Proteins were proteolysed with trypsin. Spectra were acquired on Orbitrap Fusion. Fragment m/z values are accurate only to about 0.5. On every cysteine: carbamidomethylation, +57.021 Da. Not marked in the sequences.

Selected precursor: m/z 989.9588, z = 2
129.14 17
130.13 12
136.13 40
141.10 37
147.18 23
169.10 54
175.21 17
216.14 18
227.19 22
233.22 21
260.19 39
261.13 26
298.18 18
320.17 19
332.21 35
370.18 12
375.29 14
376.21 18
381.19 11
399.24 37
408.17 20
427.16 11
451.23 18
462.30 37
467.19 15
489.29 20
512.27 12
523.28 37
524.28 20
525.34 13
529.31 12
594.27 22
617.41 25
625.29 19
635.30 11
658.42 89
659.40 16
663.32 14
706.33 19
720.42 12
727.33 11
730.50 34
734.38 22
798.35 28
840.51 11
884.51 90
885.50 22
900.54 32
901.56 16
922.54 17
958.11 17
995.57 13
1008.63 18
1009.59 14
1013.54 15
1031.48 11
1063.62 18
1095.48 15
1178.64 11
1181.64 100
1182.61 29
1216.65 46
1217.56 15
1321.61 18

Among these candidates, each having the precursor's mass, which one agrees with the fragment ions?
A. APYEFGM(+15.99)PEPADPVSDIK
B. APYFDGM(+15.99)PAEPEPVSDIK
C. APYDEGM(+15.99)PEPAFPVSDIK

Pick B, APYFDGM(+15.99)PAEPEPVSDIK. Matching the b and y ions to the spectrum gives 8 for A, 14 for B and 8 for C.

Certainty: very strong, 99%
Assigned peaks: y11 1181.64 | y8 884.51 | y6 658.42 | b2 169.10 | imm. Y 136.13 | y2 260.19 | a2 141.10 | y4 462.30 | b3 332.21 | y11 iso1 1182.61 | b7 798.35 | y1 147.18 | y8 iso1 885.50 | b5 594.27 | a4 451.23 | b12 1321.61 | y1-H2O 129.14 | y6 iso1 659.40 | y9 1013.54 | b10 1095.48 | y3 375.29 | y9-H2O 995.57